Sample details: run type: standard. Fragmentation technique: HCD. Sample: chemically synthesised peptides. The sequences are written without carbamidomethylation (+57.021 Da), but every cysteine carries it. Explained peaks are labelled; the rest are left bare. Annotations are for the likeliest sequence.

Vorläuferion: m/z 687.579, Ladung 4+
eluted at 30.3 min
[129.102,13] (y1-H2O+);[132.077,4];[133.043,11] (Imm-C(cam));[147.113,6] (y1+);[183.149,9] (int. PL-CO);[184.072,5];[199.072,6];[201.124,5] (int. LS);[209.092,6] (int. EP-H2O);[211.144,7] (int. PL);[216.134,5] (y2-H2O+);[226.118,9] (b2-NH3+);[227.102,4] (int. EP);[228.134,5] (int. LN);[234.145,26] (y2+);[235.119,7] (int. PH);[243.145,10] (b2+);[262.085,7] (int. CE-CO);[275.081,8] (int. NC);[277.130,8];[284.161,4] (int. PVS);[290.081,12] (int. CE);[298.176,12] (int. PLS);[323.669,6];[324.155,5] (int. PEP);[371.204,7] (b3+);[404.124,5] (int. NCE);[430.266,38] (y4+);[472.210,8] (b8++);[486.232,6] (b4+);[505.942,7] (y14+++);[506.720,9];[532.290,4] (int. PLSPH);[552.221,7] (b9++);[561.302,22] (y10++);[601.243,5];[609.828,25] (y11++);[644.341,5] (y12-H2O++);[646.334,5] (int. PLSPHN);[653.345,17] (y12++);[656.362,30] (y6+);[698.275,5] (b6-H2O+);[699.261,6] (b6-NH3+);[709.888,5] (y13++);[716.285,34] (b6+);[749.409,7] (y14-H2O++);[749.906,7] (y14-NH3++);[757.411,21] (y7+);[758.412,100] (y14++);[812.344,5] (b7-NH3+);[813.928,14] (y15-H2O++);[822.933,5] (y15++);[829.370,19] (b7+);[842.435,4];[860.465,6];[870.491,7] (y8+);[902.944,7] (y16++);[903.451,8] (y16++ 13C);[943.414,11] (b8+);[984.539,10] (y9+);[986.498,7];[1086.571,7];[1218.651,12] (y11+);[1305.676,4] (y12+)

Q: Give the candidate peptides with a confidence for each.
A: {"NKQDDDLNCEPLSPHNITPEPVSK": 0.99}

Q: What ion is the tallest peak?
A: Identity of m/z 758.412: y14++ - the last 14 residues (PLSPHNITPEPVSK), charge 2+.

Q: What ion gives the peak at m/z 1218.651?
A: m/z 1218.651 = y11+; the last 11 residues (PHNITPEPVSK), charge 1+.

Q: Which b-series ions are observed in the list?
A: b2, b3, b4, b6, b7, b8 and b9.

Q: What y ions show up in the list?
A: y1, y2, y4, y6, y7, y8, y9, y10, y11, y12, y13, y14, y15 and y16.